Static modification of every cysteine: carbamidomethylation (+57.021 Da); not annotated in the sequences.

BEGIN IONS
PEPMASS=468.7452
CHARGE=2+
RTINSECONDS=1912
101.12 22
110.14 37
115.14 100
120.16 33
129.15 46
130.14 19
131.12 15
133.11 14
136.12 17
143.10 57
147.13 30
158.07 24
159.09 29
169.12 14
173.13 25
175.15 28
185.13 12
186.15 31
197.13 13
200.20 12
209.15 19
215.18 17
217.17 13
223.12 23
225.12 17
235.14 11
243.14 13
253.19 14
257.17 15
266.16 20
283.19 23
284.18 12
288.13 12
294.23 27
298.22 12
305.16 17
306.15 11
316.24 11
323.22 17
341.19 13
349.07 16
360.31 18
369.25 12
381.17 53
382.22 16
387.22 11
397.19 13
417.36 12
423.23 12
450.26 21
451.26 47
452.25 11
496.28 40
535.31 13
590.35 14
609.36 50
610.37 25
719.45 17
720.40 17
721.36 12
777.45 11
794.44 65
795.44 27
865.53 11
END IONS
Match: AAGQLDSFK
Match probability: 0.99
Molecular formula: C41H65N11O14; Precursor mass error: +4.9 ppm; Explained intensity: 47%; Bond coverage: 8 of 8; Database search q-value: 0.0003; From protein: Uncharacterized protein (Tb08.10K10.250, Q57YT8); Protein positions: 379-387; Organism: Trypanosoma brucei; Stretches of unproven order: none
Peak annotations: {"115.14": "a2", "120.16": "immonium F", "129.15": "y1-18", "143.10": "b2", "147.13": "y1", "200.20": "b3", "294.23": "y2", "305.16": "y5(2+)", "369.25": "y6(2+)", "381.17": "y3", "382.22": "y3 13C", "423.23": "b5-18", "496.28": "y4", "609.36": "y5", "610.37": "y5 13C", "719.45": "y6-18", "720.40": "y6-17", "777.45": "y7-17", "794.44": "y7", "795.44": "y7 13C", "865.53": "y8"}

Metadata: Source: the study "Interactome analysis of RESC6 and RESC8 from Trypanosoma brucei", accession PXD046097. The material is from Trypanosoma brucei. The sample: strain: procyclic form 29-13; material: mitochondrial extract; extract: streptavidin pulldown of biotinylated proteins; genotype: RESC8-TurboID, RESC14 RNAi. The protein sample was treated with trypsin for digestion. Instrument used: Orbitrap Fusion Lumos. Fragmentation used: HCD. Fragment m/z values are accurate only to about 0.5.